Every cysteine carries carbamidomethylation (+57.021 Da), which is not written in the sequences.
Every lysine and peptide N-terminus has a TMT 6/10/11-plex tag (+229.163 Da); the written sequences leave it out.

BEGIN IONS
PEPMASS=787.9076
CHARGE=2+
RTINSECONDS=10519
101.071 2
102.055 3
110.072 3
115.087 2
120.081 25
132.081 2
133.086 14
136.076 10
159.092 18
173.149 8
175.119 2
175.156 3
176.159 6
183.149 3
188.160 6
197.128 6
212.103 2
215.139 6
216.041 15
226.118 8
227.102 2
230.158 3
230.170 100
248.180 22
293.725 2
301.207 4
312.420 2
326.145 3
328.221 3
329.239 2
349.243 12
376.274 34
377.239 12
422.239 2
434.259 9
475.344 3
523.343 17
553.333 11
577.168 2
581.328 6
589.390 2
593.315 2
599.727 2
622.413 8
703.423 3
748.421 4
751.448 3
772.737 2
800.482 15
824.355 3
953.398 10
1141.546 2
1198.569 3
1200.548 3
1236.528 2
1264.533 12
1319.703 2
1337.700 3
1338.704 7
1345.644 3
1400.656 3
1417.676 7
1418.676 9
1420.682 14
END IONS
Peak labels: 376.274 y(1) | 523.343 y(2) | 622.413 y(3) | 751.448 y(4) | 1141.546 y(6) | 1198.569 y(7) | 377.239 b(1) | 434.259 b(2) | 581.328 b(3) | 824.355 b(4) | 953.398 b(5) | 349.243 a(1) | 553.333 a(3) | 577.168 GFY[+79.9663]E internal | 102.055 immonium E | 120.081 immonium F | 136.076 immonium Y | 216.041 immonium Y(ph) | 230.170 tag ion
Best candidate: FGFY[+79.9663]EVFK - secure
Modified residues: phosphorylation on Y4 | Mass error: +1.2 ppm | Intensity explained: 55% | Organism: Mus musculus | Measured neutral mass: 1573.801 Da | Stretches of unproven order: none

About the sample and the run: The specimen is from Mus musculus. Sample details: method: TMT labelled, phosphopeptide enrichment, LC-MS/MS; extract: phosphotyrosine enrichment. Enzyme used for proteolysis: trypsin. Peptides were fragmented with HCD.